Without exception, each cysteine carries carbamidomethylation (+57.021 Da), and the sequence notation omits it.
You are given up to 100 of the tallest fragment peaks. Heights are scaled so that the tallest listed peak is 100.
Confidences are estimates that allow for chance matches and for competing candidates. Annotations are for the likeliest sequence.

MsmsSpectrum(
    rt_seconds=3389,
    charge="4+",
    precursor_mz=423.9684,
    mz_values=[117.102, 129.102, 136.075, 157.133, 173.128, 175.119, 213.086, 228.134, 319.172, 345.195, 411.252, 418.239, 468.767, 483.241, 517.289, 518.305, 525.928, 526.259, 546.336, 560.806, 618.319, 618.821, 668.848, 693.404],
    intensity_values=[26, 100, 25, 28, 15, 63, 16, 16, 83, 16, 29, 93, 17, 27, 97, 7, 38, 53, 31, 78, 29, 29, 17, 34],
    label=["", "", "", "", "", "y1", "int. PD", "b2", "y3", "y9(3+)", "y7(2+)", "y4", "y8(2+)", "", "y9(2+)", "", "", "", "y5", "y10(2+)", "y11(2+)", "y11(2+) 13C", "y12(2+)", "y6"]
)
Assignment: VQETDSPDKFKVSGR (99%)
Modified residues: none | Elemental formula: C72H117N21O26 | Matched intensity: 67% | Bond coverage: 12 of 14 | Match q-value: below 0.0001 | From protein: Large ribosomal subunit assembly factor BipA (typA, Q88CY5) | Organism: Pseudomonas putida | Residues the ladder does not order: V1-Q2, S13-G14

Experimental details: Organism(s): Pseudomonas putida KT2440. Sample details: strain: PaW85 (KT2440 isogenic); material: whole cells; genotype: rluA deletion; medium: M9 glucose + casamino acids; time: mid-log phase. Digestion: trypsin. Analysis was carried out on LTQ Orbitrap XL.